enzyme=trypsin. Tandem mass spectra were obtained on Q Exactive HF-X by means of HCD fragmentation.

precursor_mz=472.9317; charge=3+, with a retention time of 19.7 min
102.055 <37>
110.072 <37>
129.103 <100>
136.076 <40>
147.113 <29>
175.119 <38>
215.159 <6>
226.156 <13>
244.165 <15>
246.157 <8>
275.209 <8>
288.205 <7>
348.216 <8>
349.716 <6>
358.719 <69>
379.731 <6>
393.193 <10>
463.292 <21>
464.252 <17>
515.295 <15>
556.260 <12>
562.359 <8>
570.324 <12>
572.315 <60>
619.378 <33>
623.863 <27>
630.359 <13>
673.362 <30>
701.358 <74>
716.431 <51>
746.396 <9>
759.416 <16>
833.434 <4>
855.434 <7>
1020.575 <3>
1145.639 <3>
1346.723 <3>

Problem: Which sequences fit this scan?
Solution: RTIGSGEPGVSTKK
Estimated confidence: high

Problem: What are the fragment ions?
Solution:
* 147.113 = y1
* 275.209 = y2
* 463.292 = y4
* 562.359 = y5
* 619.378 = y6
* 716.431 = y7
* 358.719 = y7²⁺
* 515.295 = b5
* 572.315 = b6
* 701.358 = b7
* 855.434 = b9
* 129.103 = y1-H2O
* 349.716 = y7-H2O²⁺
* 673.362 = a7
* 570.324 = internal PGVSTK
* 102.055 = Imm-E

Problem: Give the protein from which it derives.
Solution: RNA-binding protein 26 (Rbm26, Q6NZN0), residues 497 to 510.

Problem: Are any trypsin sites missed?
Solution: After R1 and K13; 2 in total.

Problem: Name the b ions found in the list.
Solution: b5, b6, b7 and b9.

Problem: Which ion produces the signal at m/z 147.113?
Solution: m/z: 147.113 | Ion: y1 | Description: the last residue (K), charge 1+